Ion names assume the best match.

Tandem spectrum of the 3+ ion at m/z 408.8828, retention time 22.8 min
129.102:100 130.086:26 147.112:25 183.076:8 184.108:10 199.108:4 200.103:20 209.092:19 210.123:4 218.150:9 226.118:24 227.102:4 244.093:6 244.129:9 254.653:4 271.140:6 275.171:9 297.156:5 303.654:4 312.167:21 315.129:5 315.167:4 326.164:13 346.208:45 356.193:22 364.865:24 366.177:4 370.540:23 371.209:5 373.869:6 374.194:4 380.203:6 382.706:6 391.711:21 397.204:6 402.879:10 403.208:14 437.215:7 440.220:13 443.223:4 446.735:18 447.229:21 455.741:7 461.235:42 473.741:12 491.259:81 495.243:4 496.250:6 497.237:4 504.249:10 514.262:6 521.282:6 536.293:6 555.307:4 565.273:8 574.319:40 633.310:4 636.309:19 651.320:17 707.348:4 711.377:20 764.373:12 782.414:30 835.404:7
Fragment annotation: y1 +K = 147.112, y2 +A = 218.150, y3 +G = 275.171, y4 +A = 346.208, y5 +D = 461.235, y6 +I = 574.319, y7 +H = 711.377, y7^2 = 356.193, y8 +A = 782.414, y8^2 = 391.711, y9^2 +Q = 455.741, y10^2 +A = 491.259, y11^2 +K = 555.307, y11^3 = 370.540, b2 +DK = 244.129, b3 +A = 315.167, b4 +Q = 443.223, b5 +A = 514.262, b6 +H = 651.320, b6^2 = 326.164, b7^2 +I = 382.706, b8^2 +D = 440.220, b10^2 +AG = 504.249, y1-18 = 129.102, y1-17 = 130.086, y9-18^2 = 446.735, y9-17^2 = 447.229, b2-18 = 226.118, b2-17 = 227.102, b3-18 = 297.156, b5-18 = 496.250, b5-17 = 497.237, b6-18 = 633.310, b7-17^2 = 374.194, b10-18^2 = 495.243, precursor-18^3 = 402.879, precursor-17^3 = 403.208, internal-AQ = 200.103, internal-DAG = 244.093, internal-AQA = 271.140, internal-DAGA = 315.129, internal-HID = 366.177, internal-AHID = 437.215
First choice: DKAQAHIDAGAK
ID confidence: 0.99
Alternative assignments: nothing close
PTMs: none; Error: +0.6 ppm; Backbone bonds with an ion: 11 of 11; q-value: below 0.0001

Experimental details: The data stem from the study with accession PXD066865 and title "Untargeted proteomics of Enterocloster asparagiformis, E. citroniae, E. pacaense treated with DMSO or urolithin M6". Conditions of this sample: material: cell lysate; treatment: vehicle (DMSO); time: 4 h. The protein sample was treated with trypsin for digestion. The spectra were recorded on Orbitrap Fusion.